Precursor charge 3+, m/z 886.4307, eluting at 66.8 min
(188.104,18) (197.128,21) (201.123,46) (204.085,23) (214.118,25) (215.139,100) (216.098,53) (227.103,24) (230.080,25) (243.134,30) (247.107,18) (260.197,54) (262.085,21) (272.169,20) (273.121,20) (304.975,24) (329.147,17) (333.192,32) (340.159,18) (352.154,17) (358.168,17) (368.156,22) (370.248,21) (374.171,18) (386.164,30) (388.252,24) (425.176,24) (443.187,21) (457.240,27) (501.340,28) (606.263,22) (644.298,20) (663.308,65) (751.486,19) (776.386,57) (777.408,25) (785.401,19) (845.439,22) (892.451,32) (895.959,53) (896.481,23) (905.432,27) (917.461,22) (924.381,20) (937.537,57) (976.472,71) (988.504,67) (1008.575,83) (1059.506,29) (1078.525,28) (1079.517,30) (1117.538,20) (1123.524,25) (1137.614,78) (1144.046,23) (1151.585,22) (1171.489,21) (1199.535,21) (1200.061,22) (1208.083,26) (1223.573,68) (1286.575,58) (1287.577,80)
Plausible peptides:
#1 ASNTSYTVTYTC[+57.0215]K[+43.0058]EAGEHLLQIK (85%)
Modifications: carbamidomethylation on C12 and carbamylation on K13
Error: -3.8 ppm
Intensity explained: 26%
Bond coverage: 11 of 22
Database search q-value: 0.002
Organism: Dreissena polymorpha
Neutral mass: 2656.270 Da
Peak identities: 260.197 = y2, 388.252 = y3, 501.340 = y4, 751.486 = y6, 937.537 = y8, 1008.575 = y9, 1137.614 = y10, 785.401 = y13 2+, 917.461 = y15 2+, 273.121 = b3, 374.171 = b4, 1199.535 = b21 2+, 776.386 = y13-H2O 2+, 443.187 = b5-H2O, 606.263 = b6-H2O

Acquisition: Sample from Dreissena polymorpha. The proteins underwent trypsin digestion. Acquisition was done on Q Exactive HF.